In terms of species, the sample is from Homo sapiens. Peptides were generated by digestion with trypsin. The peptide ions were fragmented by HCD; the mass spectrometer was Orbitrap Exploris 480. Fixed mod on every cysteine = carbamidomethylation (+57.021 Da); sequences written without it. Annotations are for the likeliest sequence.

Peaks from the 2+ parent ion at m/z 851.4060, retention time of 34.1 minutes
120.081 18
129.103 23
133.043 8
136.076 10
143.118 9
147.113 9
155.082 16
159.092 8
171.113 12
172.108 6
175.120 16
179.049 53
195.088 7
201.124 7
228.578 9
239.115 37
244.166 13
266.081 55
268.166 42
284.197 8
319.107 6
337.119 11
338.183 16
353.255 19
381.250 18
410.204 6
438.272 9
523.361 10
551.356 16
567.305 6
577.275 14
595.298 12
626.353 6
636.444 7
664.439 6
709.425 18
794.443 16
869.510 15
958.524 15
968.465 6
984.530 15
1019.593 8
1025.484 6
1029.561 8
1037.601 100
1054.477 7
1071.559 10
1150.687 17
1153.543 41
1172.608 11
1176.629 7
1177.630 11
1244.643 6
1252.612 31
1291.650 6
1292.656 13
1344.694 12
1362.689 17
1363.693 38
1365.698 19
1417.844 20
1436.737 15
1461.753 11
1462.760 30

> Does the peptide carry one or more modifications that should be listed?
None.

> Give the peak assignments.
* 179.049 = y(1) +C
* 266.081 = y(2) +S
* 337.119 = y(3) +A
* 201.124 = b(2) +VT
* 595.298 = b(5) +WAH
* 968.465 = b(8) +PEF
* 1025.484 = b(9) +G
* 1153.543 = b(10) +Q
* 577.275 = b(10) 2+
* 1252.612 = b(11) +V
* 1365.698 = b(12) +L
* 1436.737 = b(13) +A
* 319.107 = y(3)-H2O
* 567.305 = a(5)
* 284.197 = int(VLA)
* 120.081 = immonium F
* 133.043 = immonium C(cam)
* 159.092 = immonium W

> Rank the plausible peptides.
#1 VTWAHPEFGQVLASC - very strong, 99%

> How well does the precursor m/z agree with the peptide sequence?
Theory gives m/z 851.4063; the error is then -0.4 ppm.

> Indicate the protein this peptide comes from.
Nucleoporin SEH1 (SEH1L, Q96EE3), residues 63 to 77.

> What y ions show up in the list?
y1, y2 and y3.